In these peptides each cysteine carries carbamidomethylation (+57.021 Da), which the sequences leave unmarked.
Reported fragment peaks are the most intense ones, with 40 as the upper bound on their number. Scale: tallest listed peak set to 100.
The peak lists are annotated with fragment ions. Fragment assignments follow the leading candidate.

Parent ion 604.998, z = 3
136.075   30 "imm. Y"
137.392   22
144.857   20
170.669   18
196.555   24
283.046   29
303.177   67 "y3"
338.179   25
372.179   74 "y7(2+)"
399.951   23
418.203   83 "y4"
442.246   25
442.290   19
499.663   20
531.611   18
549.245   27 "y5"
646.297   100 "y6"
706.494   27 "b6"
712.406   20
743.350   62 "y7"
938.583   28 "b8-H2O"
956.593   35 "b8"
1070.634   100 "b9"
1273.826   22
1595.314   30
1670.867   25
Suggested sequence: ILIRPIYSNPPMN[+0.9840]GAR (prob. 90%)
PTMs: deamidation on N13; Molecular formula: C81H133N23O22S; Calculated mass: 1811.9716 Da; Explained intensity: 65%; Bonds covered: 7 of 15; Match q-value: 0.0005; Species: Sparus aurata; Neutral mass: 1811.972 Da

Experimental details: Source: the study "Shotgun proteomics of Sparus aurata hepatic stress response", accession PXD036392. The sample under study is from Sparus aurata. Sample details: material: liver; trial: net handling; time: 45 days. Peptides were generated by digestion with trypsin. Acquisition was done on Q Exactive.